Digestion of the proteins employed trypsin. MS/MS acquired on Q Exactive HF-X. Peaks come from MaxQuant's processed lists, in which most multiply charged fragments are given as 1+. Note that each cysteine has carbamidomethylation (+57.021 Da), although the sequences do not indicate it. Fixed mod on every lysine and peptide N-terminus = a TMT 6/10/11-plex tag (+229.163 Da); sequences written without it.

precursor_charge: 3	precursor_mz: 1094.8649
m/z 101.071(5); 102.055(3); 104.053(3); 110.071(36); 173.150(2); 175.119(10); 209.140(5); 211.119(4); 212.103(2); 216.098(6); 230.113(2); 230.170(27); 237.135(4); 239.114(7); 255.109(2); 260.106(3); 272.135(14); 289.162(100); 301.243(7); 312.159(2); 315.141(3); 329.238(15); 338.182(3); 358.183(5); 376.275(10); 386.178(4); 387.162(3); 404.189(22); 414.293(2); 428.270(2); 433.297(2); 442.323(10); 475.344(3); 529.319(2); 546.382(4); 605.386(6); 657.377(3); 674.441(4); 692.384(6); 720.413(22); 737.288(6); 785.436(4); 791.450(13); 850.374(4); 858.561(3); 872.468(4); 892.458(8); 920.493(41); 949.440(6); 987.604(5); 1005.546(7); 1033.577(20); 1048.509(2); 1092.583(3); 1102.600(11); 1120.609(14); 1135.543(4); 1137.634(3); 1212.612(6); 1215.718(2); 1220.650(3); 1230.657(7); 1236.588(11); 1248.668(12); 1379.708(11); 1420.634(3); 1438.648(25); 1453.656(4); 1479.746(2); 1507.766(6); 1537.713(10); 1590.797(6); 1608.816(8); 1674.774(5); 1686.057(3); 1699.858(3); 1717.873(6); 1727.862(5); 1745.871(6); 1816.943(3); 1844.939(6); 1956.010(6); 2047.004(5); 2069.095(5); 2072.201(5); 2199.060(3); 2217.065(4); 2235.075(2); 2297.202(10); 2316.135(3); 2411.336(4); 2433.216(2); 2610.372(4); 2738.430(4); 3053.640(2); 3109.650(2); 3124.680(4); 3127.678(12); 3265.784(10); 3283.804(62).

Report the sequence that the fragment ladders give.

With m/z 1094.8649 and charge 3+, the precursor has a neutral mass of 3281.573 Da.

y series (read from the C-terminus; start 19.018, water plus a proton):
y1 175.119: +156.101 = R
y2 289.162: +114.043 = N
y3 404.189: +115.027 = maybe D
y? 737.288: +333.099 = maybe M(+15.99) + W; order not shown
y? 850.374: +113.086 = L/I
y? 949.440: +99.066 = V
y? 1048.509: +99.069 = V
y? 1135.543: +87.034 = S
y? 1236.588: +101.045 = T
y? 1438.648: +202.060 = maybe A + M, or D + S; order not shown
y? 1537.713: +99.065 = V
y? 1674.774: +137.061 = H
From the final y ion to the whole peptide (MH+): 1607.81 = an unresolved gap

b-ion ladder, read starting at the N-terminus, from a single proton (1.007):
b1 329.238: +328.231 = V with the terminal +229.16
b2 442.323: +113.085 = L/I
b3 605.386: +163.063 = Y
b4 720.413: +115.027 = D
b5 791.450: +71.037 = A
b6 920.493: +129.043 = E
b7 1033.577: +113.084 = L/I
b8 1120.609: +87.032 = S
b9 1248.668: +128.059 = Q
b10 1379.708: +131.040 = M
b11 1507.766: +128.058 = Q
b12 1608.816: +101.050 = T
b13 1745.871: +137.055 = H
b14 1844.939: +99.068 = V
b16 2047.004: +202.065 = maybe A + M, or D + S; order not shown
b18 2235.075: +188.071 = maybe G + M, or S + T; order not shown
b20 2433.216: +198.141 = maybe V + V

Result: VLYDAELSQMQTHV(202.065 Da)TSVVL(333.099 Da)(115.027 Da)NR, incomplete where a mass is shown. Read L as L or I.

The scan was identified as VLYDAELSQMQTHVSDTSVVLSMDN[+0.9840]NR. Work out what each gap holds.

202.065 = SD (calculated 202.059)
333.099 = SMD (calculated 333.099)
115.027 = N[+0.9840] (calculated 115.027)
Its calculated mass is 3281.575 Da, and the precursor gives 3281.573.

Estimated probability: 99%
Fragment assignments: y1 +R = 175.119 | y2 +N = 289.162 | y3 +N[+0.9840] = 404.189 | y6 +SMD = 737.288 | y7 +L = 850.374 | y8 +V = 949.440 | y9 +V = 1048.509 | y10 +S = 1135.543 | y11 +T = 1236.588 | y13 +SD = 1438.648 | y14 +V = 1537.713 | y15 +H = 1674.774 | b1 +V = 329.238 | b2 +L = 442.323 | b3 +Y = 605.386 | b4 +D = 720.413 | b5 +A = 791.450 | b6 +E = 920.493 | b7 +L = 1033.577 | b8 +S = 1120.609 | b9 +Q = 1248.668 | b10 +M = 1379.708 | b11 +Q = 1507.766 | b12 +T = 1608.816 | b13 +H = 1745.871 | b14 +V = 1844.939 | b16 +SD = 2047.004 | b18 +TS = 2235.075 | b20 +VV = 2433.216 | y2-NH3 = 272.135 | y3-H2O = 386.178 | y3-NH3 = 387.162 | y13-H2O = 1420.634 | b8-H2O = 1102.600 | b9-H2O = 1230.657 | b12-H2O = 1590.797 | b13-H2O = 1727.862 | b18-H2O = 2217.065 | b19-H2O = 2316.135 | a1 = 301.243 | a13 = 1717.873 | a14 = 1816.943 | int. HV-CO = 209.140 | int. TH-CO = 211.119 | int. QT-H2O = 212.103 | int. SQ = 216.098 | int. QT = 230.113 | int. HV = 237.135 | int. TH = 239.114 | int. QM = 260.106 | int. THV = 338.182 | Imm-Q = 101.071 | Imm-E = 102.055 | Imm-M = 104.053 | Imm-H = 110.071 | intact tag = 230.170